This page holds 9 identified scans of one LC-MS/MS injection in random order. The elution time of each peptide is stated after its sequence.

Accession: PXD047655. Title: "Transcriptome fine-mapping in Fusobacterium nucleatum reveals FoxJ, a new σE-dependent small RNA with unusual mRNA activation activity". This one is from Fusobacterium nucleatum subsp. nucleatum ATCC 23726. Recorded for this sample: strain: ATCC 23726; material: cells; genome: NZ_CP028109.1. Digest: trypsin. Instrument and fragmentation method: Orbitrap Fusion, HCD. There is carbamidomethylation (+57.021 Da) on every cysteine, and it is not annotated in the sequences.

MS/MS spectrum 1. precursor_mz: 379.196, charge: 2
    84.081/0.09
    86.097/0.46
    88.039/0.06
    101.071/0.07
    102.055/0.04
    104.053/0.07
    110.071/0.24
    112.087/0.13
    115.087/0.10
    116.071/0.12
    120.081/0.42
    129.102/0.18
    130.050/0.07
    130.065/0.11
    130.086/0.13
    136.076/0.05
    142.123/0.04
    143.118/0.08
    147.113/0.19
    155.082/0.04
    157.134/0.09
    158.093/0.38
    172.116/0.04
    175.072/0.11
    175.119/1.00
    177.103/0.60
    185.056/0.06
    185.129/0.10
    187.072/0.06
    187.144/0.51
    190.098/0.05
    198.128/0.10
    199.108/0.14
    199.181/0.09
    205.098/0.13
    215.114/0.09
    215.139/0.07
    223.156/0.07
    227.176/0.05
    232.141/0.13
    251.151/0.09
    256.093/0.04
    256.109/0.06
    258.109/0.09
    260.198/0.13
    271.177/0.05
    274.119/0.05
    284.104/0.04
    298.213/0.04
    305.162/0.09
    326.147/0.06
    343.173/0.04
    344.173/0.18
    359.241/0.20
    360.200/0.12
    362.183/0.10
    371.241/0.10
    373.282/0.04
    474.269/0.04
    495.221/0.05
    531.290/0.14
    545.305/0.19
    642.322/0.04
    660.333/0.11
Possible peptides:
1) PEGIEGR (firm, 98%)
Annotated peaks: 175.12 is y1 | 86.10 is Imm-L/I | 158.09 is y1-NH3 | 531.29 is y5 | 199.11 is a2 | 112.09 is Imm-R-NH3 | 232.14 is y2 | 660.33 is y6 | 215.11 is y2-NH3 | 474.27 is y4 | 102.06 is Imm-E | 343.17 is y3-H2O | 642.32 is y6-H2O
Elution time: 53.3 minutes

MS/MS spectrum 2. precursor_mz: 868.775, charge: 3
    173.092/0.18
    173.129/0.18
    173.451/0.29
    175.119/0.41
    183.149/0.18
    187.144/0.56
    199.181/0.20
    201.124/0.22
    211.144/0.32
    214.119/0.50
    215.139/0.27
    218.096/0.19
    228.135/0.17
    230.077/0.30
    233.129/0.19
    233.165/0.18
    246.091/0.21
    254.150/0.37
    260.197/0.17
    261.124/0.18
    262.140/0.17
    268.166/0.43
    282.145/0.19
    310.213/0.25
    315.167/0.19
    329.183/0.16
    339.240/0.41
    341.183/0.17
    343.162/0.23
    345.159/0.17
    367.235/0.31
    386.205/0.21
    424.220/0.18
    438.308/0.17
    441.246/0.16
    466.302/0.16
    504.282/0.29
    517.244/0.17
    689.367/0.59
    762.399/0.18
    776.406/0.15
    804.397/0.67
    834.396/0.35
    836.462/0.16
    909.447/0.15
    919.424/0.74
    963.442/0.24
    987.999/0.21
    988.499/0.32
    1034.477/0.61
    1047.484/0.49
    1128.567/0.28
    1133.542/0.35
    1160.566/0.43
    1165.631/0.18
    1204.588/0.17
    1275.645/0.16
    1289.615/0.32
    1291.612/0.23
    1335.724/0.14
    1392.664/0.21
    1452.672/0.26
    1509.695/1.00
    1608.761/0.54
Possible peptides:
1) ATVNMIGPLVVGYEIQN(deam)DNAGSGKR (firm, 99%)
Annotated peaks: 1509.70 is y14 | 919.42 is y9 | 804.40 is y8 | 689.37 is y7 | 1608.76 is y15 | 1047.48 is y10 | 268.17 is int. IGP | 1160.57 is y11 | 175.12 is y1 | 254.15 is b3-H2O | 1289.62 is y12 | 988.50 is y19²⁺ M+1 | 367.24 is int. GPLV | 1452.67 is y13 | 310.21 is int. PLV | 386.21 is b4 | 988.00 is y19²⁺ | 315.17 is int. TVN | 173.09 is b2 | 517.24 is b5 | 345.16 is int. VNM | 466.30 is int. PLVVG
Elution time: 102.8 minutes

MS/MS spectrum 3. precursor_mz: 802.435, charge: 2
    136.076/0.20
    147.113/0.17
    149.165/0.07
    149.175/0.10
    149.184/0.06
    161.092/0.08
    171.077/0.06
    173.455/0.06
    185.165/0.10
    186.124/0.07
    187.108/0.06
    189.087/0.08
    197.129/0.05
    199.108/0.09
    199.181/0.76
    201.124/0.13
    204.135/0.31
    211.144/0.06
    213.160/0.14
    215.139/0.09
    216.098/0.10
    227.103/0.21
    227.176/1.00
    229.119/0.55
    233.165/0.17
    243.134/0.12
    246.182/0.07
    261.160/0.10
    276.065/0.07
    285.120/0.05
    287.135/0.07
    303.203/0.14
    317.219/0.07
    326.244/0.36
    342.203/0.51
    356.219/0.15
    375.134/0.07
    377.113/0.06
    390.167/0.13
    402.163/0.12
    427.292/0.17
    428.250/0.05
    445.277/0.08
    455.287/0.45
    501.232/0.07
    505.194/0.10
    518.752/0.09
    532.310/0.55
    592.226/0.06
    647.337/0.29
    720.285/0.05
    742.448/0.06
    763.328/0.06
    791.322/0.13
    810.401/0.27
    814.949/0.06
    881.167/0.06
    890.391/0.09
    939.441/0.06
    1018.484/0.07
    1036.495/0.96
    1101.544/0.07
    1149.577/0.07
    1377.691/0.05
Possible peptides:
1) IIVEIPEYN(deam)SQAVK (firm, 99%)
Annotated peaks: 227.18 is b2 | 1036.50 is y9 | 199.18 is a2 | 229.12 is int. VE | 532.31 is y5 | 342.20 is int. IVE | 455.29 is b4 | 326.24 is b3 | 647.34 is y6 | 810.40 is y7 | 227.10 is int. PE | 136.08 is Imm-Y | 147.11 is y1 | 427.29 is a4 | 213.16 is int. IV | 201.12 is int. VE-CO | 390.17 is int. PEY | 243.13 is int. EI | 402.16 is int. N(deam)SQA | 216.10 is int. SQ | 185.17 is int. IV-CO | 505.19 is int. PEYN(deam) | 518.75 is y9²⁺ | 199.11 is int. PE-CO | 215.14 is int. EI-CO | 445.28 is y4 | 317.22 is y3 | 1149.58 is y10 | 287.14 is int. SQA | 1018.48 is y9-H2O | 246.18 is y2 | 592.23 is int. PEYN(deam)S | 939.44 is y8 | 211.14 is int. IP | 1377.69 is y12 | 720.29 is int. PEYN(deam)SQ | 428.25 is y4-NH3
Elution time: 87.1 minutes

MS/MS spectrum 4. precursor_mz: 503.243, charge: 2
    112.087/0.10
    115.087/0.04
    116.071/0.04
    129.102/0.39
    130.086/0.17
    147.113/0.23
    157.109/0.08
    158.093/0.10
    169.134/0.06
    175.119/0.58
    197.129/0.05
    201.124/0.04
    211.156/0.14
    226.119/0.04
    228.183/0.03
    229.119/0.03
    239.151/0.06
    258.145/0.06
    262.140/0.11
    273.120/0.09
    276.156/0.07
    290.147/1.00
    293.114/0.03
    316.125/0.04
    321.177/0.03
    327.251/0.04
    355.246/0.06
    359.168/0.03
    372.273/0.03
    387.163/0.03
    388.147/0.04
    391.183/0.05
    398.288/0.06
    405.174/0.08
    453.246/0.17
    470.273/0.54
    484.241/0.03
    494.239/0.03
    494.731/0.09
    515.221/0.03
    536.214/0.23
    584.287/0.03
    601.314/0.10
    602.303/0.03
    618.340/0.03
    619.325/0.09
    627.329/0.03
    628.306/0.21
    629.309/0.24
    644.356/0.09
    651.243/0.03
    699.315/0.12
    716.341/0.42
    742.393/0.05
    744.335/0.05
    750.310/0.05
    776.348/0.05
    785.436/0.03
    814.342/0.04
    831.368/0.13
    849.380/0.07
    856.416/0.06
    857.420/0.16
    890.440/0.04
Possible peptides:
1) RVVDMN(deam)DR (firm, 99%)
Annotated peaks: 290.15 is y2 | 175.12 is y1 | 470.27 is b4 | 716.34 is b6 | 536.21 is y4 | 453.25 is b4-NH3 | 831.37 is b7 | 699.32 is b6-NH3 | 601.31 is b5 | 158.09 is y1-NH3 | 112.09 is Imm-R-NH3 | 494.73 is precursor-NH3²⁺ | 273.12 is y2-NH3 | 157.11 is y1-H2O | 405.17 is y3 | 849.38 is y7 | 355.25 is b3 | 239.15 is b2-NH3 | 750.31 is y6 | 388.15 is y3-NH3 | 814.34 is b7-NH3 | 327.25 is a3 | 584.29 is b5-NH3 | 387.16 is y3-H2O | 228.18 is a2 | 494.24 is precursor-H2O²⁺ | 651.24 is y5
Elution time: 31.2 minutes

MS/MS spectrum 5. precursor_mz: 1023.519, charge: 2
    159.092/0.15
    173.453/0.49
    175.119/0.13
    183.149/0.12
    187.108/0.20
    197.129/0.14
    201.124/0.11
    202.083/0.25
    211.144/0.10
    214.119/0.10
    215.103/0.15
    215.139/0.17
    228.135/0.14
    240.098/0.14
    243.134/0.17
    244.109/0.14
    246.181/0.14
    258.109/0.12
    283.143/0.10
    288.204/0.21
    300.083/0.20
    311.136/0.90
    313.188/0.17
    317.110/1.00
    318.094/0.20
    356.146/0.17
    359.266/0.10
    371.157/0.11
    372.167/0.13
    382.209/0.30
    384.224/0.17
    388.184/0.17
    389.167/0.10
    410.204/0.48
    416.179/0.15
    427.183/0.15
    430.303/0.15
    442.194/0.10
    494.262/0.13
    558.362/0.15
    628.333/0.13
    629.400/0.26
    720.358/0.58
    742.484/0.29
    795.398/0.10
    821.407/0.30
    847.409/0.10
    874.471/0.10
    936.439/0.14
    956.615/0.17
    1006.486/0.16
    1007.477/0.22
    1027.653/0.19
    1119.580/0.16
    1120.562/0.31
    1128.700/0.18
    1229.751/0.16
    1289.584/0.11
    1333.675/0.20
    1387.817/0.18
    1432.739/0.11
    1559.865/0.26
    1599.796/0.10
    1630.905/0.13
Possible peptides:
1) LEQGWVNVIAN(deam)TPEEAFK (good, 95%)
Annotated peaks: 720.36 is y6 | 410.20 is b4-H2O | 1120.56 is y10 | 821.41 is y7 | 1007.48 is y9 | 1333.68 is y12 | 243.13 is b2 | 215.14 is a2 | 356.15 is int. PEE | 313.19 is int. VNV | 427.18 is int. PEEA | 159.09 is Imm-W | 936.44 is y8 | 372.17 is int. QGW | 494.26 is y4 | 1432.74 is y13
Elution time: 111.1 minutes

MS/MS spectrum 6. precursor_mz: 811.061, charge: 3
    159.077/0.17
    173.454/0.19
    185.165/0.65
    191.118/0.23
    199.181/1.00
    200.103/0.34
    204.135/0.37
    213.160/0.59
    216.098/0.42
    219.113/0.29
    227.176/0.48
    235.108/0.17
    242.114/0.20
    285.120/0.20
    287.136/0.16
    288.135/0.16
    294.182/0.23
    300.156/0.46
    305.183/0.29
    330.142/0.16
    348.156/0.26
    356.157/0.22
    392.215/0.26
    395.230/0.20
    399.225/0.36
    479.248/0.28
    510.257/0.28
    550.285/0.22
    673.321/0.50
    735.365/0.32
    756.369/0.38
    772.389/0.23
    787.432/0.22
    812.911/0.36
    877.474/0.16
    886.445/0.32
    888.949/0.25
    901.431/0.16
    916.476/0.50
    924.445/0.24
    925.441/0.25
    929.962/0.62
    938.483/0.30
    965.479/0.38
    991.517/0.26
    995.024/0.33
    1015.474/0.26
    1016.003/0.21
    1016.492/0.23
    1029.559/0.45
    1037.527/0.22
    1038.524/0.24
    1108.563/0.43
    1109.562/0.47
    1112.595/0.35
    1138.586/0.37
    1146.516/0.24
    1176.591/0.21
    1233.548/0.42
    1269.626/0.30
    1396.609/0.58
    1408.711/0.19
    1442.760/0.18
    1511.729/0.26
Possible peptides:
1) GAASNTASFLNQMFNK(me)GQASSTGK (good, 90%)
Annotated peaks: 929.96 is y17²⁺ | 965.48 is y18²⁺ | 756.37 is y14²⁺ | 204.14 is y2 | 1138.59 is y11 | 812.91 is y15²⁺ | 200.10 is b3 | 886.45 is y16²⁺ | 735.37 is y8 | 1269.63 is y12 | 305.18 is y3 | 479.25 is y5 | 392.22 is y4 | 991.52 is y10 | 1511.73 is y14 | 550.29 is y6 | 1016.00 is y19²⁺ | 877.47 is y9 | 287.14 is b4
Elution time: 99.8 minutes

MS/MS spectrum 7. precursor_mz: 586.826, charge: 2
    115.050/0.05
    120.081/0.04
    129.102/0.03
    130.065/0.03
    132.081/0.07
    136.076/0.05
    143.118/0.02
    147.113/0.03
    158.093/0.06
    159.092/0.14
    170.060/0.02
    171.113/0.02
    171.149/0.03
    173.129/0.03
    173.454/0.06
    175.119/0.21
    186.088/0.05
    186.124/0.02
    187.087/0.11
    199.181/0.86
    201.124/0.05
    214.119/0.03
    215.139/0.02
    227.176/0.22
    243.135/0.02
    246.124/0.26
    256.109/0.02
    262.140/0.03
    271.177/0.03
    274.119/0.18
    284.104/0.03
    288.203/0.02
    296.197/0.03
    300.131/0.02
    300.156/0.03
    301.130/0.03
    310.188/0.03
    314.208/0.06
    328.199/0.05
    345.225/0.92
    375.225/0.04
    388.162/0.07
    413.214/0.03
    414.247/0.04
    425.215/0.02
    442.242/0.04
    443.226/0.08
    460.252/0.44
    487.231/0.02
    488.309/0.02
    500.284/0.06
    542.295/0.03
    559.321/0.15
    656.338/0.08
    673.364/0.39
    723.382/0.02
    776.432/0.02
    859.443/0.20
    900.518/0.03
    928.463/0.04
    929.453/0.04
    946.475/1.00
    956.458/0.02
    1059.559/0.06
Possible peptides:
1) LISWNVN(deam)GIR (firm, 99%)
Annotated peaks: 946.48 is y8 | 345.23 is y3 | 199.18 is a2 | 460.25 is y4 | 673.36 is y6 | 246.12 is int. SW-CO | 227.18 is b2 | 175.12 is y1 | 859.44 is y7 | 274.12 is int. SW | 559.32 is y5 | 159.09 is Imm-W | 656.34 is y6-NH3 | 443.23 is y4-NH3 | 388.16 is int. SWN | 1059.56 is y9 | 500.28 is b4 | 158.09 is y1-NH3 | 314.21 is b3 | 201.12 is int. IS | 328.20 is y3-NH3 | 442.24 is y4-H2O | 928.46 is y8-H2O | 929.45 is y8-NH3 | 296.20 is b3-H2O | 214.12 is int. NV | 173.13 is int. IS-CO | 301.13 is int. WN | 271.18 is y2-NH3 | 542.30 is y5-NH3 | 487.23 is int. SWNV | 143.12 is int. GI-CO | 256.11 is int. SW-H2O | 186.12 is int. NV-CO | 171.11 is int. GI | 288.20 is y2
Elution time: 87.6 minutes

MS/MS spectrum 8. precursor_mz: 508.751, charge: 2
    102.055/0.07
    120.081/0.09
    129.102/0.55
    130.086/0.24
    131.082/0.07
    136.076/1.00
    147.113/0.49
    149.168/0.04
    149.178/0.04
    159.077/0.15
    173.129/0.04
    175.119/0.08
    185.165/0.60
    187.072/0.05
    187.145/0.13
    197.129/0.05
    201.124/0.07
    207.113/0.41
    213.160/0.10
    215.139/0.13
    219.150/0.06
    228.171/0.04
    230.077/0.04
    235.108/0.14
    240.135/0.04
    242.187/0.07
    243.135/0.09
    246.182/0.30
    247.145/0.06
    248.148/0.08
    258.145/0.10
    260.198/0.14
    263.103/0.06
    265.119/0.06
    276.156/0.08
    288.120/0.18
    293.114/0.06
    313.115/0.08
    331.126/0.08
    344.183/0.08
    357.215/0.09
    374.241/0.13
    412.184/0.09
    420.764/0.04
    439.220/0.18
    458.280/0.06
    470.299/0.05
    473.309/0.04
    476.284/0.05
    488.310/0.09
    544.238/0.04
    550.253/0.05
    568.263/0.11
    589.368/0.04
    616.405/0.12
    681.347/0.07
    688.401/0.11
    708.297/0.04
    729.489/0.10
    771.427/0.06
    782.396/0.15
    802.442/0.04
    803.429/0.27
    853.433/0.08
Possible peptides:
1) YATLEYEK (firm, 99%)
Annotated peaks: 136.08 is Imm-Y | 129.10 is y1-H2O | 147.11 is y1 | 207.11 is a2 | 130.09 is y1-NH3 | 439.22 is y3 | 782.40 is y6 | 235.11 is b2 | 568.26 is y4 | 258.15 is y2-H2O | 853.43 is y7 | 344.18 is int. TLE | 276.16 is y2 | 681.35 is y5 | 102.06 is Imm-E | 550.25 is y4-H2O
Elution time: 51.5 minutes

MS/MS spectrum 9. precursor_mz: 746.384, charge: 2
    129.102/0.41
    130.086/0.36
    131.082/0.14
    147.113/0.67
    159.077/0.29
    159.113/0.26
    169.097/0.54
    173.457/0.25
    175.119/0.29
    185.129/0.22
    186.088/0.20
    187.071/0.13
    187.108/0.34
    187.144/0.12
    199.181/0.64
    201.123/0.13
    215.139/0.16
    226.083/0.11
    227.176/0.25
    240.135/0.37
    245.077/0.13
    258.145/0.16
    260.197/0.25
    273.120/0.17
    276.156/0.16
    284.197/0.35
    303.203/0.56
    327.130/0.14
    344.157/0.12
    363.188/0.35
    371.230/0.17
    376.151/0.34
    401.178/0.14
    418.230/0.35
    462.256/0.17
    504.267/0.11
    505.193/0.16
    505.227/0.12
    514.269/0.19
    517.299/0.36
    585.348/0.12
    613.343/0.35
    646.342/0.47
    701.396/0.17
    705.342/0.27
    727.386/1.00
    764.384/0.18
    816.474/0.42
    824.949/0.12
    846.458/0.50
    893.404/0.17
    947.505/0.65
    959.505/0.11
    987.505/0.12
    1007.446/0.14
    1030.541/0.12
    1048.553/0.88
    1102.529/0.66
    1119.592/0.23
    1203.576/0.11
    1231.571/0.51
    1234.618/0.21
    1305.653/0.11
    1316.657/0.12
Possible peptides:
1) VSAN(deam)ATTTVEVDGVK (firm, 99%)
Annotated peaks: 1048.55 is y10 | 147.11 is y1 | 947.51 is y9 | 303.20 is y3 | 169.10 is b2-H2O | 846.46 is y8 | 646.34 is y6 | 129.10 is y1-H2O | 240.14 is b3-H2O | 130.09 is y1-NH3 | 517.30 is y5 | 418.23 is y4 | 187.11 is b2 | 159.08 is int. SA | 159.11 is a2 | 1119.59 is y11 | 1234.62 is y12 | 258.15 is b3 | 131.08 is int. SA-CO | 201.12 is int. TV | 187.07 is int. AN(deam) | 1030.54 is y10-H2O | 1305.65 is y13
Elution time: 57.5 minutes